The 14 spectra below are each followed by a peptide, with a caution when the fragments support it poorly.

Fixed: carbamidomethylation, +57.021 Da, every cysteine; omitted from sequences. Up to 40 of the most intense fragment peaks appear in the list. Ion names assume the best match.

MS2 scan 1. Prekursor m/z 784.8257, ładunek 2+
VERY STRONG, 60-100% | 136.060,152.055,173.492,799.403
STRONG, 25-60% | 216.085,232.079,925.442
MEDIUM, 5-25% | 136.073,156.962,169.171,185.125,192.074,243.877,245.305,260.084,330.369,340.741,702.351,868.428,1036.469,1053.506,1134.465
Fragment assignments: no assignments
Leading candidate: unidentified
Observed mass: 1567.637 Da

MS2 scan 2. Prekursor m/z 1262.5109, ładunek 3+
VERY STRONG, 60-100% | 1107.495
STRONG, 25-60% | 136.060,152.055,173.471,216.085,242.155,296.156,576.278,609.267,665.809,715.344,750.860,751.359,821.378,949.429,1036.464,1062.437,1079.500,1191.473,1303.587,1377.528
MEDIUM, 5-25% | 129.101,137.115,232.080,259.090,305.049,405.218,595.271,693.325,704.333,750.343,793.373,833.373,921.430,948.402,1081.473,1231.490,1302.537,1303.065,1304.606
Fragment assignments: no assignments
Leading candidate: none found
Observed mass: 3784.511 Da

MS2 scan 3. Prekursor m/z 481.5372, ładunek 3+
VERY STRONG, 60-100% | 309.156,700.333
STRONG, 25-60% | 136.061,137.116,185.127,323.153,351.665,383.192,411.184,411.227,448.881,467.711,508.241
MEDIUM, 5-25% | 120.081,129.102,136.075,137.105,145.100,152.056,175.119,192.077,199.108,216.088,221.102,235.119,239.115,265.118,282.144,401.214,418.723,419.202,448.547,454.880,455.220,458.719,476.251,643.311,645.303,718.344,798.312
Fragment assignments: 185.127: y1, 411.227: y3, 798.312: y6, 282.144: b2, 411.184: b3, 508.241: b4, 645.303: b5, 323.153: b5(2+), 351.665: b6(2+), 643.311: y5-H3PO4, 700.333: y6-H3PO4, 419.202: y7-H3PO4(2+), 265.118: b2-NH3, 467.711: b8-H3PO4(2+), 383.192: a3, 448.881: precursor-H3PO4(3+), 235.119: internal-PH, 136.075: Imm-Y
Leading candidate: DR[Label:13C(6)15N(4)]EPHGYS[Phospho]PER[Label:13C(6)15N(4)]
Reliability: very high, 99%
Source protein: Fibrosin-1-like protein (FBRSL1, Q9HCM7); Location: 930-940; Protein's organism: Homo sapiens; Observed mass: 1441.590 Da

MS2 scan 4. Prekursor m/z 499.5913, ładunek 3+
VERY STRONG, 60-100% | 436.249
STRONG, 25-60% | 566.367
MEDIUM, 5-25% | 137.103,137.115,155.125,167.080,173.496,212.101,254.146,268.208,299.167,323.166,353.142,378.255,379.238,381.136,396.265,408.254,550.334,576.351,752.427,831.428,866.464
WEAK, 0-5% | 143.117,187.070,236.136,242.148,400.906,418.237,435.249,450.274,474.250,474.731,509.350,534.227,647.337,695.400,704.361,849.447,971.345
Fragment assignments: 155.125: y1, 268.208: y2, 396.265: y3, 509.350: y4, 566.367: y5, 695.400: y6, 752.427: y7, 866.464: y8, 534.227: b4, 137.115: y1-H2O, 378.255: y3-H2O, 379.238: y3-NH3, 849.447: y8-NH3, 236.136: b2-H3PO4, 323.166: b3-H3PO4, 436.249: b4-H3PO4, 647.337: b6-H3PO4, 704.361: b7-H3PO4, 187.070: internal-GE, 212.101: internal-PN, 242.148: internal-LQ, 299.167: internal-GLQ
Leading candidate: R[Label:13C(6)15N(4)]S[Phospho]SLPNGEGLQLK[Label:13C(6)15N(2)]
Reliability: low, 50%
Also possible: R[Label:13C(6)15N(4)]SS[Phospho]LPNGEGLQLK[Label:13C(6)15N(2)] [low, 50%]
Source protein: Protein phosphatase 1H (PPM1H, Q9ULR3); Location: 122-134; Protein's organism: Homo sapiens; Observed mass: 1495.752 Da

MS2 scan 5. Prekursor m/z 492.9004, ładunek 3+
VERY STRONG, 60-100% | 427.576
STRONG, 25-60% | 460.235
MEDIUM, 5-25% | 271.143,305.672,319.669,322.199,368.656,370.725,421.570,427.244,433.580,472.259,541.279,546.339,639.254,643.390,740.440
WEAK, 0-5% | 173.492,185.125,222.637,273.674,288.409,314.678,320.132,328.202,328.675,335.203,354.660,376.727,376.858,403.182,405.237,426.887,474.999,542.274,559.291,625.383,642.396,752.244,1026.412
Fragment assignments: 185.125: y1, 546.339: y4, 273.674: y4(2+), 643.390: y5, 322.199: y5(2+), 740.440: y6, 370.725: y6(2+), 405.237: y7-H3PO4(2+), 335.203: b3-H3PO4, 472.259: b4-H3PO4, 639.254: b5-H3PO4, 320.132: b5-H3PO4(2+), 368.656: b6-H3PO4(2+), 460.235: precursor-H3PO4(3+)
Leading candidate: R[Label:13C(6)15N(4)]VS[Phospho]HS[Phospho]PPPK[Label:13C(6)15N(2)]QR[Label:13C(6)15N(4)]
Reliability: very high, 99%
Source protein: Serine/arginine repetitive matrix protein 1 (SRRM1, Q8IYB3); Location: 634-644; Protein's organism: Homo sapiens; Observed mass: 1475.679 Da

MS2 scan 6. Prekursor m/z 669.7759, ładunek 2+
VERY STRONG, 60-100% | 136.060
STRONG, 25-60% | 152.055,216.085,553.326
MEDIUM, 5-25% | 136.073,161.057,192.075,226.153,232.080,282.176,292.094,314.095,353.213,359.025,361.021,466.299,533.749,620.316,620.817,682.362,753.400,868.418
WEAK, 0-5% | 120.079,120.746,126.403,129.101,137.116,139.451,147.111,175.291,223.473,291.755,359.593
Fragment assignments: 282.176: y2, 353.213: y3, 466.299: y4, 553.326: y5, 682.362: y6, 753.400: y7, 868.418: y8, 533.749: y10-H3PO4(2+)
Leading candidate: SSS[Phospho]EDAESLAPR[Label:13C(6)15N(4)]
Reliability: low, 55%
Also possible: S[Phospho]SSEDAESLAPR[Label:13C(6)15N(4)] [very low, 25%]; SS[Phospho]SEDAESLAPR[Label:13C(6)15N(4)] [very low, 15%]
Source protein: La-related protein 7 (LARP7, Q4G0J3); Location: 298-309; Protein's organism: Homo sapiens; Observed mass: 1337.537 Da

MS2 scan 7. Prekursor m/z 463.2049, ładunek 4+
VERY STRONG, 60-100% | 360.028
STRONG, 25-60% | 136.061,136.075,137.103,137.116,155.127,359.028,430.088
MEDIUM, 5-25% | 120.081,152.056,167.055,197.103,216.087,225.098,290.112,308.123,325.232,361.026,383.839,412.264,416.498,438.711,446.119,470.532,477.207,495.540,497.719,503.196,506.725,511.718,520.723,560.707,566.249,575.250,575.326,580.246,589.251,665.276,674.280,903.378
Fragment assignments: no assignments
Leading candidate: no confident match
Observed mass: 1848.790 Da

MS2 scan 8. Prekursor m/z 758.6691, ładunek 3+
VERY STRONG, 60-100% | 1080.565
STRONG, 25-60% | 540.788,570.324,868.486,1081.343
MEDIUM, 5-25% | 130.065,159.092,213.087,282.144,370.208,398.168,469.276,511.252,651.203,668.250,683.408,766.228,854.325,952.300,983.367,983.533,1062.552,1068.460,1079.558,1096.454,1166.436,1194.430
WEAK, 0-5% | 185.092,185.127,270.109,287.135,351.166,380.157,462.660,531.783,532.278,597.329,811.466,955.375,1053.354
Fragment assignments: 185.127: y1, 370.208: y3, 469.276: y4, 570.324: y5, 683.408: y6, 811.466: y7, 868.486: y8, 1080.565: y10, 540.788: y10(2+), 597.329: y11(2+), 282.144: b2, 651.203: b5, 766.228: b6, 952.300: b7, 1081.343: b8, 1194.430: b9, 1062.552: y10-H2O, 531.783: y10-H2O(2+), 532.278: y10-NH3(2+), 351.166: b3-H3PO4, 668.250: b6-H3PO4, 854.325: b7-H3PO4, 983.367: b8-H3PO4, 1096.454: b9-H3PO4, 1053.354: a8, 1166.436: a9, 185.092: internal-PD-CO, 213.087: internal-PD, 270.109: internal-PDG, 398.168: internal-PDGQ, 511.252: internal-PDGQI, 159.092: Imm-W
Leading candidate: R[Label:13C(6)15N(4)]DS[Phospho]SDDWEIPDGQITVGQR[Label:13C(6)15N(4)]
Reliability: moderate, 75%
Also possible: R[Label:13C(6)15N(4)]DSS[Phospho]DDWEIPDGQITVGQR[Label:13C(6)15N(4)] [very low, 25%]
Source protein: Serine/threonine-protein kinase B-raf (BRAF, P15056); Location: 444-462; Protein's organism: Homo sapiens; Observed mass: 2272.985 Da

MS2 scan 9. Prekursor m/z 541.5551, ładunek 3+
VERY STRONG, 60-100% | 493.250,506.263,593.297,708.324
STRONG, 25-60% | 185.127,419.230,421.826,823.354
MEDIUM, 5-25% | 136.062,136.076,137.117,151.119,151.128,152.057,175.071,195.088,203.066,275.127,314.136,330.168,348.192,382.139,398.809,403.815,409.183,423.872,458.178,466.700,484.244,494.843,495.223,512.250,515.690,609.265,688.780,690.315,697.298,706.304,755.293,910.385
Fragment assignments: 185.127: y1, 348.192: y2, 419.230: y3, 506.263: y4, 593.297: y5, 708.324: y6, 823.354: y7, 910.385: y8, 755.293: y13(2+), 458.178: b8(2+), 515.690: b9(2+), 690.315: y6-H2O, 609.265: y11-H3PO4(2+), 706.304: y13-H3PO4(2+), 409.183: b8-H3PO4(2+), 466.700: b9-H3PO4(2+), 175.071: internal-SS, 195.088: internal-GH, 203.066: internal-SD, 275.127: internal-HH, 136.076: Imm-Y
Leading candidate: IGHHS[Phospho]TSDDSSAYR[Label:13C(6)15N(4)]
Reliability: high, 90%
Also possible: IGHHST[Phospho]SDDSSAYR[Label:13C(6)15N(4)] [very low, 5%]
Source protein: 2-oxoisovalerate dehydrogenase subunit alpha, mitochondrial (BCKDHA, P12694); Location: 333-346; Protein's organism: Homo sapiens; Observed mass: 1621.643 Da

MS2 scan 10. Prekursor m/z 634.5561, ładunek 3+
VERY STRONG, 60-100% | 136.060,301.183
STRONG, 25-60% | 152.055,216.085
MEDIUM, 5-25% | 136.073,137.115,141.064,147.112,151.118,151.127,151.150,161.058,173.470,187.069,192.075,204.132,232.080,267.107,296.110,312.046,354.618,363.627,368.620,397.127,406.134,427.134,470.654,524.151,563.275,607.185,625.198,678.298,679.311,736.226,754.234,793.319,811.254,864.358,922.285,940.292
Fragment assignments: 147.112: y1, 204.132: y2, 301.183: y3, 563.275: y5, 678.298: y6, 793.319: y7, 864.358: y8, 267.107: b2, 427.134: b3, 524.151: b4-H2O, 625.198: b5-H3PO4, 754.234: b6-H3PO4, 811.254: b7-H3PO4, 406.134: b7-H3PO4(2+), 940.292: b8-H3PO4, 470.654: b8-H3PO4(2+), 679.311: y6 M+1
Leading candidate: EHCDT[Phospho]EGEADDFDPGK
Reliability: very high, 99%
Source protein: Bromodomain-containing protein 9 (BRD9, Q9H8M2); Location: 99-114; Protein's organism: Homo sapiens; Observed mass: 1900.646 Da

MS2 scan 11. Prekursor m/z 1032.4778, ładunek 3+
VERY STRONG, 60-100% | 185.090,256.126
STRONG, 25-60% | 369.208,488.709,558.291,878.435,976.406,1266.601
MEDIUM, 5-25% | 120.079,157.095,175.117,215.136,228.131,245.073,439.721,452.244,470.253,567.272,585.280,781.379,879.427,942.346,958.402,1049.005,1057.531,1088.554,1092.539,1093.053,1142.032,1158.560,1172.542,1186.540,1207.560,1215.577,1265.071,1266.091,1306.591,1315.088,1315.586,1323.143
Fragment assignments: no assignments
Leading candidate: unassigned
Observed mass: 3094.412 Da

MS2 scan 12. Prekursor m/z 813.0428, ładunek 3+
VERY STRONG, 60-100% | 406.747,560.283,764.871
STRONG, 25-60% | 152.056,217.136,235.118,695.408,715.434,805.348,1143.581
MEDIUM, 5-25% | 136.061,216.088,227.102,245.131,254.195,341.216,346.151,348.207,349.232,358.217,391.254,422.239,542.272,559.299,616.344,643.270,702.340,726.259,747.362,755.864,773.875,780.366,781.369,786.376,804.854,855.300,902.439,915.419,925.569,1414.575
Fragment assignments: 254.195: y2, 391.254: y3, 715.434: y6, 358.217: y6(2+), 406.747: y7(2+), 925.569: y8, 235.118: b2, 560.283: b5, 786.376: b7, 915.419: b8, 346.151: b3-H2O, 542.272: b5-H2O, 643.270: b12-H3PO4(2+), 1414.575: b13-H3PO4, 227.102: internal-PE, 422.239: internal-PPQV, 559.299: internal-PPQVH, 695.408: internal-PPQVHK[Label:13C(6)15N(2)]
Leading candidate: HPEPVPEEGS[Phospho]EDELPPQVHK[Label:13C(6)15N(2)]V
Reliability: very high, 99%
Source protein: Autophagy-related protein 9A (ATG9A, Q7Z3C6); Location: 819-839; Protein's organism: Homo sapiens; Observed mass: 2436.107 Da

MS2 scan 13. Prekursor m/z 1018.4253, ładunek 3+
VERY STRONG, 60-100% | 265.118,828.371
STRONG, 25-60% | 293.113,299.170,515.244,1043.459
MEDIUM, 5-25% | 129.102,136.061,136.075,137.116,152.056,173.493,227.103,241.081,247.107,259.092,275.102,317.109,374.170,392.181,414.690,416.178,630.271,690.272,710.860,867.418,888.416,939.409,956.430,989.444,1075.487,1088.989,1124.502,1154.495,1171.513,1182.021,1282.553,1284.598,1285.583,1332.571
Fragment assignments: 299.170: y3, 515.244: y5, 630.271: y6, 828.371: y8, 414.690: y8(2+), 956.430: y9, 1043.459: y10, 1171.513: y11, 1284.598: y12, 710.860: y13(2+), 293.113: b2, 392.181: b3, 939.409: y9-NH3, 1154.495: y11-NH3, 888.416: y16-H2O(2+), 989.444: y18-H3PO4(2+), 1088.989: y20-H3PO4(2+), 1124.502: y21-H3PO4(2+), 1182.021: y22-H3PO4(2+), 1282.553: y24-H3PO4(2+), 275.102: b2-H2O, 374.170: b3-H2O, 690.272: b6-H2O, 265.118: a2, 241.081: internal-EE-H2O, 259.092: internal-EE, 317.109: internal-SND, 416.178: internal-VSND, 136.075: Imm-Y, 1285.583: y12 M+1
Leading candidate: EYVSNDAAQS[Phospho]DDEEK[Label:13C(6)15N(2)]LQSQPTDTDGGR[Label:13C(6)15N(4)]
Reliability: very high, 99%
Source protein: WD repeat-containing protein 44 (WDR44, Q5JSH3); Location: 394-420; Protein's organism: Homo sapiens; Observed mass: 3052.254 Da

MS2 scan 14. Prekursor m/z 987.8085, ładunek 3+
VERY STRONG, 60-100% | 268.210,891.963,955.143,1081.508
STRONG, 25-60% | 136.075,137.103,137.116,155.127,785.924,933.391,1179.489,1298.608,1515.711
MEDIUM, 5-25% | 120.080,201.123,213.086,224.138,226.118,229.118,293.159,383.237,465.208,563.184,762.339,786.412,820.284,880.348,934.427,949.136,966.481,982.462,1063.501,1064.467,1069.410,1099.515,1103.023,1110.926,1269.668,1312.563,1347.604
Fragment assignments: no assignments
Leading candidate: no reliable match
Observed mass: 2960.404 Da

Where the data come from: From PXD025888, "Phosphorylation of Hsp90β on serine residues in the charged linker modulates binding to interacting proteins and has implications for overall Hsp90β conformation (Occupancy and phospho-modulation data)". Taxonomy: Homo sapiens. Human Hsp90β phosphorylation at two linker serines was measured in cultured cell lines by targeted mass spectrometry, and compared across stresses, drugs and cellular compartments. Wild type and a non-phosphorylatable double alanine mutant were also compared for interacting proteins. Spectra were acquired on Orbitrap Fusion.